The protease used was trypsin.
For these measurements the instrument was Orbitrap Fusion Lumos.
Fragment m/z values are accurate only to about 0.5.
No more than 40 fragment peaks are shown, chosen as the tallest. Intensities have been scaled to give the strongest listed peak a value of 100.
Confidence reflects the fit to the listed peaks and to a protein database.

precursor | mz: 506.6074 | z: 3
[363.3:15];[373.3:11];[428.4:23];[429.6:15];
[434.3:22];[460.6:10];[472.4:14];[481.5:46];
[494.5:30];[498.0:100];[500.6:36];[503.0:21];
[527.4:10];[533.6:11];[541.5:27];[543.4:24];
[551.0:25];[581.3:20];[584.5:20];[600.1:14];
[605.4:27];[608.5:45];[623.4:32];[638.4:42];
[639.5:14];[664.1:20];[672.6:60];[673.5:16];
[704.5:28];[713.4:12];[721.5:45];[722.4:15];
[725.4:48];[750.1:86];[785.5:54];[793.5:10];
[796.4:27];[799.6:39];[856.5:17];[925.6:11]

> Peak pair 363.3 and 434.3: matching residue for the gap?
Observed 71.0, residue mass 71.0, matched to alanine (A).

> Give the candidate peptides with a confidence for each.
* THVLATVASGFASTR, 99%

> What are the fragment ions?
363.3 -> y3; 434.3 -> y4; 500.6 -> precursor-H2O+++; 581.3 -> y5; 605.4 -> b6-H2O; 623.4 -> b6; 638.4 -> y6; 639.5 -> y6 13C; 672.6 -> b14++; 704.5 -> b7-H2O; 725.4 -> y7; 793.5 -> b8; 796.4 -> y8

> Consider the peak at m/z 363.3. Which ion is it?
The identity of the m/z 363.3 peak is y3: the last 3 residues (STR), charge 1+.

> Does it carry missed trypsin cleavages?
None.

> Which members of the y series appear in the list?
y3, y4, y5, y6, y7 and y8.